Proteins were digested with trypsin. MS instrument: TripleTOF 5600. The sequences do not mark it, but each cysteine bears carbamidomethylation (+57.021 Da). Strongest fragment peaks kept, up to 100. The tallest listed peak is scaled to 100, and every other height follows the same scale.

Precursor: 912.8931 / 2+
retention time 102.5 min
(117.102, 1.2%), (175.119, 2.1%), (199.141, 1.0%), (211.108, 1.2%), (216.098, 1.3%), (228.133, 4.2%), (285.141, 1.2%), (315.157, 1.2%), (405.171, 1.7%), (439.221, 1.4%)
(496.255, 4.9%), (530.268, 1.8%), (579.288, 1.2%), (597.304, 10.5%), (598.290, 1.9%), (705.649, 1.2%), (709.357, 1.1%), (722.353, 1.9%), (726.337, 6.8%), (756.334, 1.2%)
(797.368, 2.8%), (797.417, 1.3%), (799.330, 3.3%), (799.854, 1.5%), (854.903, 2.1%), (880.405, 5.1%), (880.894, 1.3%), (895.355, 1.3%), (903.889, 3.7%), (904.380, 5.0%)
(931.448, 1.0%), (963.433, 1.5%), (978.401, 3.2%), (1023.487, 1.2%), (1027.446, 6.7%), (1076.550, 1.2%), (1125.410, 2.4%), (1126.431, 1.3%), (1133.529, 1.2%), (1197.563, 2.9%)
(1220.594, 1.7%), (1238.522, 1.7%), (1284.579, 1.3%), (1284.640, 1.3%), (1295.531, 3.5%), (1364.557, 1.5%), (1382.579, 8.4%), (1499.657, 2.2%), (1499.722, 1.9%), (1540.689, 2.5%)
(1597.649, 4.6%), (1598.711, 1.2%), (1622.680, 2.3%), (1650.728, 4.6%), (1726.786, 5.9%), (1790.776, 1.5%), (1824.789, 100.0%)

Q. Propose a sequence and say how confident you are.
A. VQSQSGIM[Oxidation]T[Phospho]AETGTYR
Conf.: secure, 99%

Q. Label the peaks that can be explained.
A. 175.119 [y1]; 496.255 [y4]; 597.304 [y5]; 726.337 [y6]; 797.368 [y7]; 978.401 [y8]; 1125.410 [y9]; 1238.522 [y10]; 1295.531 [y11]; 1382.579 [y12]; 1597.649 [y14]; 799.330 [y14 2+]; 228.133 [b2]; 579.288 [y5-H2O]; 880.405 [y8-H3PO4]; 1027.446 [y9-H3PO4]; 1197.563 [y11-H3PO4]; 1284.579 [y12-H3PO4]; 1364.557 [y12-H2O]; 1499.657 [y14-H3PO4]; 211.108 [b2-NH3]; 880.894 [precursor-CH4SO 2+]; 903.889 [precursor-H2O 2+]; 904.380 [precursor-NH3 2+]; 1824.789 [precursor]

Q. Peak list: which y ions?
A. y1, y4, y5, y6, y7, y8, y9, y10, y11, y12 and y14.

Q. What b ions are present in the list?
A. b2.

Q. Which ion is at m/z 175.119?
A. m/z 175.119 is due to y1, that is, the last residue (R), charge 1+.

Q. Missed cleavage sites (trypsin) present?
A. There are none.